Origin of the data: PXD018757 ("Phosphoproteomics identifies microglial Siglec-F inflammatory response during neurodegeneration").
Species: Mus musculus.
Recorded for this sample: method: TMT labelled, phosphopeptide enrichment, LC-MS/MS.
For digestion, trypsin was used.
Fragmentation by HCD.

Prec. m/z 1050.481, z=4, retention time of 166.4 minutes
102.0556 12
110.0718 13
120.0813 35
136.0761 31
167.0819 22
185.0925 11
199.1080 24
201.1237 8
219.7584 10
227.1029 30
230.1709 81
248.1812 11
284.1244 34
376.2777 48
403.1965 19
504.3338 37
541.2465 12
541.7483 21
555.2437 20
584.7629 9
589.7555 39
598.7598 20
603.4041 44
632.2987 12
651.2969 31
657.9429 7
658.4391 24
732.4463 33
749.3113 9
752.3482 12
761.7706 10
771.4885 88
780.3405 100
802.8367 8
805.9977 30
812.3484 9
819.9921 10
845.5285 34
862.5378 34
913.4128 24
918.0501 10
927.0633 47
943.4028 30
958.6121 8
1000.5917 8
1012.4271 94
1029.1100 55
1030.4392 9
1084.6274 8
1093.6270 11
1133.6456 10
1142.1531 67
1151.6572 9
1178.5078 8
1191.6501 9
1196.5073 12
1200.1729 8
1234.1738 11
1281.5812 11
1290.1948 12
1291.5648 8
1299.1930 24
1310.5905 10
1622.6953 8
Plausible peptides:
1. [TMT6plex]-SSC[Carbamidomethyl]SEYS[Phospho]PSIES[Phospho]DPEGFEIS[Phospho]PEK[TMT6plex]IIEVQK[TMT6plex] (prob. 0.85)
2. [TMT6plex]-SSC[Carbamidomethyl]SEYSPS[Phospho]IES[Phospho]DPEGFEIS[Phospho]PEK[TMT6plex]IIEVQK[TMT6plex] (prob. 0.10)
The peaks do not settle the modification site.
Matched intensity: 73%
Protein match: Protein piccolo (Pclo, Q9QYX7)
Precursor neutral mass: 4197.895 Da
Order taken from the database: S1-S4, S7-S20, P21-E22
Fragment assignments (top candidate):
102.0556 12 immonium E
110.0718 13 ?
120.0813 35 immonium F
136.0761 31 immonium Y
167.0819 22 internal PS-H2O
185.0925 11 internal PS
199.1080 24 internal PE-CO
201.1237 8 internal SI
219.7584 10 ?
227.1029 30 internal PE
230.1709 81 cleaved tag
248.1812 11 ?
284.1244 34 internal PEG
376.2777 48 y(1)
403.1965 19 ?
504.3338 37 y(2)
541.2465 12 ?
541.7483 21 ?
555.2437 20 ?
584.7629 9 ?
589.7555 39 ?
598.7598 20 ?
603.4041 44 y(3)
632.2987 12 ?
651.2969 31 b(4)
657.9429 7 ?
658.4391 24 y(7) 2+
732.4463 33 y(4)
749.3113 9 ?
752.3482 12 a(5)
761.7706 10 ?
771.4885 88 y(9) 2+
780.3405 100 b(5)
802.8367 8 ?
805.9977 30 y(10)-H3PO4 2+
812.3484 9 ?
819.9921 10 ?
845.5285 34 y(5)
862.5378 34 y(11)-H3PO4 2+
913.4128 24 ?
918.0501 10 ?
927.0633 47 y(12)-H3PO4 2+
943.4028 30 b(6)
958.6121 8 y(6)
1000.5917 8 y(13)-H3PO4 2+
1012.4271 94 b(7)-H3PO4
1029.1100 55 y(14)-H3PO4 2+
1030.4392 9 ?
1084.6274 8 ?
1093.6270 11 y(15)-H3PO4 2+
1133.6456 10 ?
1142.1531 67 y(16)-H3PO4 2+
1151.6572 9 ?
1178.5078 8 ?
1191.6501 9 ?
1196.5073 12 b(9)-H3PO4
1200.1729 8 ?
1234.1738 11 ?
1281.5812 11 ?
1290.1948 12 ?
1291.5648 8 ?
1299.1930 24 ?
1310.5905 10 ?
1622.6953 8 ?